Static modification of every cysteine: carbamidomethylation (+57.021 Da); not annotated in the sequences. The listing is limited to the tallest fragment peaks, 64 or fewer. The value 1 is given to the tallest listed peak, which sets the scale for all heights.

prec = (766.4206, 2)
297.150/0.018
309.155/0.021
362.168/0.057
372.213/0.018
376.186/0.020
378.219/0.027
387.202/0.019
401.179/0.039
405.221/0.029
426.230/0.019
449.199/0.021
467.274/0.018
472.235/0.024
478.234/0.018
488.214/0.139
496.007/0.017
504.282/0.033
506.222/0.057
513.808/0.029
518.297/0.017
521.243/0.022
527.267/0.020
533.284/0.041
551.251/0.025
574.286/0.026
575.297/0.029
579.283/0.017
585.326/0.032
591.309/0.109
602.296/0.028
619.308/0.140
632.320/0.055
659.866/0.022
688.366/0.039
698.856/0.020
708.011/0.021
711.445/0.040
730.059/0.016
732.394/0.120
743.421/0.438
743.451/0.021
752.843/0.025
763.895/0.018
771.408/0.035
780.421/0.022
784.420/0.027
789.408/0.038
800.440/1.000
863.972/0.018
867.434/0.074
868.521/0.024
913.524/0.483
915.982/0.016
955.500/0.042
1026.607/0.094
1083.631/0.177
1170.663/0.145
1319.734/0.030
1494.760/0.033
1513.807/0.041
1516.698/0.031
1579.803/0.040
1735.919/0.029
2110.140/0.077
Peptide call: DVFSGLLGPLVVCR
Match probability: 99%
PTMs: only the fixed ones | Molecular formula: C69H114N18O19S | Calculated mass: 1530.8228 Da | Error: +2.5 ppm | Backbone bonds with an ion: 7 of 13
What each peak is: 800.440 y7, 913.524 y8, 743.421 y6, 1083.631 y10, 1170.663 y11, 619.308 b6, 488.214 b5-H2O, 732.394 b7, 591.309 a6, 1026.607 y9, 506.222 b5, 362.168 b3, 533.284 y4, 789.408 b8, 771.408 b8-H2O, 513.808 y9^2, 449.199 b4

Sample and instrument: The sample was digested using trypsin. Measured on timsTOF Pro.